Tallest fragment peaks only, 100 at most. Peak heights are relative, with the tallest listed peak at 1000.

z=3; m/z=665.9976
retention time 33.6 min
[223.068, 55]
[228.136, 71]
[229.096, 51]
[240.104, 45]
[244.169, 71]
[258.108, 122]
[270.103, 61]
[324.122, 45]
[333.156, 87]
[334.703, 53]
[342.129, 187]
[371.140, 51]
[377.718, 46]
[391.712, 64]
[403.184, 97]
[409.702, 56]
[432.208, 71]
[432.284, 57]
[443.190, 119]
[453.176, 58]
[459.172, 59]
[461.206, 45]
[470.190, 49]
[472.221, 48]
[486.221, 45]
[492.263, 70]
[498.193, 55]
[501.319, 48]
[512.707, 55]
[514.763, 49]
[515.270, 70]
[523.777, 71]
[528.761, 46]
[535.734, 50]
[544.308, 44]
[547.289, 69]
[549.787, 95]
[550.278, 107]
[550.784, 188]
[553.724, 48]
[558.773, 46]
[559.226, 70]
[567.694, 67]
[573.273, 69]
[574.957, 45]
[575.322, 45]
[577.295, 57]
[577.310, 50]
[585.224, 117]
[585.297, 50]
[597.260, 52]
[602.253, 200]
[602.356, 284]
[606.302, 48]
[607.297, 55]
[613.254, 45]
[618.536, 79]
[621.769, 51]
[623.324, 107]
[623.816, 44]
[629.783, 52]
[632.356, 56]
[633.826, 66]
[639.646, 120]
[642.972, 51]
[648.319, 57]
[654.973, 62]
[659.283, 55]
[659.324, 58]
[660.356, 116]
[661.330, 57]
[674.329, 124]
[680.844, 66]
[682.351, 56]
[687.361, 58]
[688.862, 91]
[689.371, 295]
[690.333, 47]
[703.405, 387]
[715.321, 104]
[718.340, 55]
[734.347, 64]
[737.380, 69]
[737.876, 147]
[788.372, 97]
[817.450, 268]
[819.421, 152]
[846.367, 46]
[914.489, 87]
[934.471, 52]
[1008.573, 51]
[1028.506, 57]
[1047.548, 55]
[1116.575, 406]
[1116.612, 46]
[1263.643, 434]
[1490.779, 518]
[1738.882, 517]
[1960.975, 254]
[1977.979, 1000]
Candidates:
1) QETFNLFANNNTTTRPK	0.99
Modifications: none; Molecular formula: C86H134N26O29; Calculated mass: 1994.9810 Da; Share of listed intensity explained: 41%; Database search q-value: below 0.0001; Source protein: TonB-dependent receptor (CCNA_03574, A0A0H3CDQ6); Protein positions: 281-297; Observed mass: 1994.971 Da; Order not fixed by the main ion series: A8-N10, T14-R15, P16-K17
Annotated peaks:
y2: 244.169
b2: 258.108
int. FAN: 333.156
b3-NH3: 342.129
y4: 501.319
y9-NH3²⁺: 514.763
y10-H2O²⁺: 549.787
y10-NH3²⁺: 550.278
b5-H2O: 602.253
y5: 602.356
y11-H2O²⁺: 623.324
y11-NH3²⁺: 623.816
y12²⁺: 688.862
y6: 703.405
y13-NH3²⁺: 737.380
y7: 817.450
y14²⁺: 819.421
y16²⁺: 934.471
y9-NH3: 1028.506
y10: 1116.575
y11: 1263.643
y13: 1490.779
y15: 1738.882

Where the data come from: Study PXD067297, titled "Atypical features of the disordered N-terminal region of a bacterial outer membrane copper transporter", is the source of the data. The sample was sourced from Caulobacter vibrioides NA1000. Protease for the digest: trypsin. Mass spectrometer: timsTOF Pro.